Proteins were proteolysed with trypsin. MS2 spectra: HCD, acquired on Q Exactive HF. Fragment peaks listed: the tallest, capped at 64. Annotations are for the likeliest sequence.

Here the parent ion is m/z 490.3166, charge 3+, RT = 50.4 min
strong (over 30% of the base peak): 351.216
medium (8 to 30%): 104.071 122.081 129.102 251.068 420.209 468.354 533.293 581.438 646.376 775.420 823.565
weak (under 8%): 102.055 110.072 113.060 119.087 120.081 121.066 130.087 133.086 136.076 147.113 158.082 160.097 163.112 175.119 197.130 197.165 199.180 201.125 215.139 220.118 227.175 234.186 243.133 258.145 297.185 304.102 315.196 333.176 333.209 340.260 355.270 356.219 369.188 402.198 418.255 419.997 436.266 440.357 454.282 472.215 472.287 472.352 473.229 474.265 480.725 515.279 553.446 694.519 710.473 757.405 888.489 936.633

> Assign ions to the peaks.
102.055 (Imm-E); 129.102 (y1-H2O); 130.087 (y1-NH3); 147.113 (y1); 258.145 (y2-H2O); 333.176 (y3); 340.260 (int LIL); 355.270 (b3); 356.219 (int LLE); 402.198 (y4-H2O); 420.209 (y4); 440.357 (a4); 468.354 (b4); 515.279 (y5-H2O); 533.293 (y5); 553.446 (a5); 581.438 (b5); 646.376 (y6); 694.519 (b6); 757.405 (y7-H2O); 775.420 (y7); 823.565 (b7)

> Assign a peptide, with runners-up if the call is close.
1) KLILLLEILSGEK	99%

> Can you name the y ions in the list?
y1, y3, y4, y5, y6 and y7.

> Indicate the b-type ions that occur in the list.
b3, b4, b5, b6 and b7.